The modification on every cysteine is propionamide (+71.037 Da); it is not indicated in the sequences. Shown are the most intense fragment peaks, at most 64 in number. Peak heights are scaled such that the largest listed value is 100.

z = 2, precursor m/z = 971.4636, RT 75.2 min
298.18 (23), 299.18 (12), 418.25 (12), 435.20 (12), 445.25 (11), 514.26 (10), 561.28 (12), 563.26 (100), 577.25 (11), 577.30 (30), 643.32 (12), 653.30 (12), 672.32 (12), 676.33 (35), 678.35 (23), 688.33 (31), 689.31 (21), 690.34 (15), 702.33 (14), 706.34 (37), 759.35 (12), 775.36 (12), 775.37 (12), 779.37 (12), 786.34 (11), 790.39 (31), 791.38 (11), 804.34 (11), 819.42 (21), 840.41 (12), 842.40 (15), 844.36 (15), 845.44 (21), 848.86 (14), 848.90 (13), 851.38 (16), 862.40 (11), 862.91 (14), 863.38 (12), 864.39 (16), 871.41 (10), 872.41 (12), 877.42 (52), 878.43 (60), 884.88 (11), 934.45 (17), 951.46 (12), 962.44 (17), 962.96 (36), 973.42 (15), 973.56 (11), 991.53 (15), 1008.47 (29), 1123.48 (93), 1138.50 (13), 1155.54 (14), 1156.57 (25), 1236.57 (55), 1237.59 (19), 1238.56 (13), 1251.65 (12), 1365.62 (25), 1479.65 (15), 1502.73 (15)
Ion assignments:
435.20: y_3 +EMR
563.26: y_4 +Q
790.39: y_6 +NI
877.42: y_7 +S
1008.47: y_8 +M
1123.48: y_9 +D
1236.57: y_10 +I
1365.62: y_11 +E
1479.65: y_12 +N
864.39: y_14²⁺ +TF
577.30: b_5
706.34: b_6 +E
819.42: b_7 +I
934.45: b_8 +D
298.18: b_3-H2O
445.25: b_4-H2O
688.33: b_6-H2O
689.31: b_6-NH3
678.35: a_6
962.44: precursor-H2O²⁺
962.96: precursor-NH3²⁺
Top hit: LTTFNEIDMSNIQEMR
Assignment confidence: 99%
Also possible: none
Modifications: none; Calculated monoisotopic mass: 1940.8972 Da; Precursor error: +8.0 ppm; Share of listed intensity explained: 52%; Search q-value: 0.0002; Precursor neutral mass: 1940.913 Da; Termini: one end was not made by the enzyme; Order not fixed by the main ion series: L1-T2, T3-F4, N11-I12, E14-R16

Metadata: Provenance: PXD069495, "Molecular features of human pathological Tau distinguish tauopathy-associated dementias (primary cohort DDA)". Species: Homo sapiens. Conditions of this sample: material: cerebral cortex; clinical group: Alzheimer disease; extract: sarkosyl-insoluble fraction. For digestion, trypsin was used. The peptides were measured on timsTOF Pro.